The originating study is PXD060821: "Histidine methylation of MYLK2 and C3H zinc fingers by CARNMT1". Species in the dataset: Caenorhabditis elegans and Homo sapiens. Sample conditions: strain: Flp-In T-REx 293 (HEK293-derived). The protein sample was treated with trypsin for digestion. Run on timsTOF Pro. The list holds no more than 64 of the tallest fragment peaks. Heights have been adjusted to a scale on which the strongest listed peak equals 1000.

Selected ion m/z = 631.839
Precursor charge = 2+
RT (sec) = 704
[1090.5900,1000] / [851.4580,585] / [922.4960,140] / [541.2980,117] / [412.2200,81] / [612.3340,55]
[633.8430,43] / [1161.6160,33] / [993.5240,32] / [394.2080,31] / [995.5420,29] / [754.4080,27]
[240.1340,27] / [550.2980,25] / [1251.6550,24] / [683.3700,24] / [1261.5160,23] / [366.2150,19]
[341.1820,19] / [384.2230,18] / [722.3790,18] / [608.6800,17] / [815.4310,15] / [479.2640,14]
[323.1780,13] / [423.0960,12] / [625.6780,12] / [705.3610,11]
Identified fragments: 541.2980 -> y5, 612.3340 -> y6, 683.3700 -> y7, 754.4080 -> y8, 851.4580 -> y9, 922.4960 -> y10, 993.5240 -> y11, 1090.5900 -> y12, 1161.6160 -> y13, 341.1820 -> b4, 412.2200 -> b5, 722.3790 -> b9, 394.2080 -> b5-H2O, 384.2230 -> a5, 240.1340 -> internal APA
Matches: {"TAPAAPAAAPPAEK": "99%"}
Modifications: none; Theoretical neutral mass: 1261.6667 Da; Intensity explained: 90%; Measured neutral mass: 1261.663 Da; Termini: one end was not made by the enzyme; Stretches of unproven order: P10-K14